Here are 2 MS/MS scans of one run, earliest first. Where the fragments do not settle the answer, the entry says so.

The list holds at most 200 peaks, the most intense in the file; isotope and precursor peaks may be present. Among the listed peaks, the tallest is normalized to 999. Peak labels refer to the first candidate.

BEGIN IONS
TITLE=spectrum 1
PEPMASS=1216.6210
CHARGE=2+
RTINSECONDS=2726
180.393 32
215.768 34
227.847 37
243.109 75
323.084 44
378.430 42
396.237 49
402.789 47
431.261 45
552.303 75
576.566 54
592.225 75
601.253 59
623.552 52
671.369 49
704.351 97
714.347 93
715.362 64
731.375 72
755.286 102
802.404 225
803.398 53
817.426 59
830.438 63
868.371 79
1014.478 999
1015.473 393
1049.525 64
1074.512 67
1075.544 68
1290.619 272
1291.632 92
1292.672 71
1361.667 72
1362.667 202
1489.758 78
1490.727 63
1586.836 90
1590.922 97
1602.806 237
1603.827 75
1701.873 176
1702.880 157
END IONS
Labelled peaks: y4 (552.303), y5 +Y (715.362), y6 +S (802.404), y8 +PD (1014.478), y10 +YI (1290.619), y11 +A (1361.667), y13 +LQ (1602.806), y14 +V (1701.873), b7 (731.375), b8 +V (830.438), b6-NH3 (601.253), b7-NH3 (714.347), internal NAG (243.109), internal PDSYE (592.225), internal PDSYEY (755.286), y8 iso1 (1015.473), y10 iso1 (1291.632), y14 iso1 (1702.880)
First choice: FDLNAGIVLQAYIPDSYEYLK
Chance of being right: 90%
Chemical formula: C115H170N24O34 | Calculated mass: 2431.2311 Da | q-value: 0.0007

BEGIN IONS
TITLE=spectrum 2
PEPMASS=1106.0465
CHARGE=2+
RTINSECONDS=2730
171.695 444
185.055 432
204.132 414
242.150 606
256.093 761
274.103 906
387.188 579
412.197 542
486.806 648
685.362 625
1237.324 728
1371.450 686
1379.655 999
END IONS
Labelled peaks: y13 (1379.655), b3 +DSA (274.103), b4 +L (387.188), b7 +IGQ (685.362), b2-H2O (185.055), b3-H2O (256.093)
First choice: DSALIGQFGVGFYSAFM(ox)VASK
Chance of being right: 60%
Other possibilities: anything else - 40%

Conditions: Experimental condition: organism: Helicobacter pylori. Protease used: trypsin.